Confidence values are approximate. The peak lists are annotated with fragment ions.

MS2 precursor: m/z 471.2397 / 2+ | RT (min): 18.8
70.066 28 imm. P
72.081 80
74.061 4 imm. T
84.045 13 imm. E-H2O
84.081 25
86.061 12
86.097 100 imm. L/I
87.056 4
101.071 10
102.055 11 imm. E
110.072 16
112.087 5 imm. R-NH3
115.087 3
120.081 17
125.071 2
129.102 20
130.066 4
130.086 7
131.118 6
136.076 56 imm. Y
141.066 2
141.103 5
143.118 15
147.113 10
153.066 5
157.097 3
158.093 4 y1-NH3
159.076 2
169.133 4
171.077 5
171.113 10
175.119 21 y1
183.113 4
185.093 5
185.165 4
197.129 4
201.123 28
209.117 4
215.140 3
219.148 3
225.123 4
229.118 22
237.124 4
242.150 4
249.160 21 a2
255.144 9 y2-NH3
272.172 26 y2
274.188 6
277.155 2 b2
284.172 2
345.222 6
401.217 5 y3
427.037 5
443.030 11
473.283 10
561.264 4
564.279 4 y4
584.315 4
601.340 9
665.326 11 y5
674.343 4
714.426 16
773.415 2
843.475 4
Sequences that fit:
  LYTYEPR (99%)
Modifications: none; Calculated monoisotopic mass: 940.4654 Da; Precursor mass error: -0.6 ppm; Share of listed intensity explained: 42%; Protein match: Anterior gradient protein 3 (AGR3, Q8TD06); Species: Homo sapiens; Neutral mass: 940.465 Da

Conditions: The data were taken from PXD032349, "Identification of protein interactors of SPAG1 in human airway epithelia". Sampled organism(s): Homo sapiens. Protein cleavage by trypsin. The peptide ions were fragmented by HCD; the mass spectrometer was Q Exactive HF.